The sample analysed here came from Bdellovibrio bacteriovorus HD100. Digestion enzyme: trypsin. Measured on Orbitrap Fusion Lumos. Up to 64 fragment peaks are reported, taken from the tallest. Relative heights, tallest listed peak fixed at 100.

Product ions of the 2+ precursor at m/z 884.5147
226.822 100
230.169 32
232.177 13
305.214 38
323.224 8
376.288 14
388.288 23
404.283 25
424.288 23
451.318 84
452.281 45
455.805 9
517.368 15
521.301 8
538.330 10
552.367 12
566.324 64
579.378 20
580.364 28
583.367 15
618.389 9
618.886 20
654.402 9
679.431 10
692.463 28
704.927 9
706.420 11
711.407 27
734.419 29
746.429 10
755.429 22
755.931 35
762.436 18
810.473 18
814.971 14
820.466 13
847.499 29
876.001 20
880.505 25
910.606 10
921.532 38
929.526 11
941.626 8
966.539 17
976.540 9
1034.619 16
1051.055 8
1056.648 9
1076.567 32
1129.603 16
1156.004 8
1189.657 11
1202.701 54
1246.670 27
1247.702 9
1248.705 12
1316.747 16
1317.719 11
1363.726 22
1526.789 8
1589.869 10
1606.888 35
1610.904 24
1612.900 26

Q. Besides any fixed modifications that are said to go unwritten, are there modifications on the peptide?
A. Affirmative: a TMTpro tag on the N-terminus and a TMTpro tag on K10.

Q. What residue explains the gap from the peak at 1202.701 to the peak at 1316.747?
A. The step is 114.046; asparagine (N) has residue mass 114.043 and matches it.

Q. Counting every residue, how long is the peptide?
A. Peptide length = 10 residues.

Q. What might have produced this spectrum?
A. (+304.21)-FNPAINDLQK(+304.21) [almost certain, 99%]

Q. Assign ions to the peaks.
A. 451.32 -> y1; 579.38 -> y2; 692.46 -> y3; 921.53 -> y5; 1034.62 -> y6; 1202.70 -> y8; 1316.75 -> y9; 452.28 -> b1; 566.32 -> b2; 734.42 -> b4; 847.50 -> b5; 1076.57 -> b7; 1189.66 -> b8; 1317.72 -> b9; 424.29 -> a1; 538.33 -> a2; 706.42 -> a4; 876.00 -> parent-NH3++; 305.21 -> cleaved tag

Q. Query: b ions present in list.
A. b1, b2, b4, b5, b7, b8 and b9.

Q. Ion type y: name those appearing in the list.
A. y1, y2, y3, y5, y6, y8 and y9.

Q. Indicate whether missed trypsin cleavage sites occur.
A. Missed sites: 0.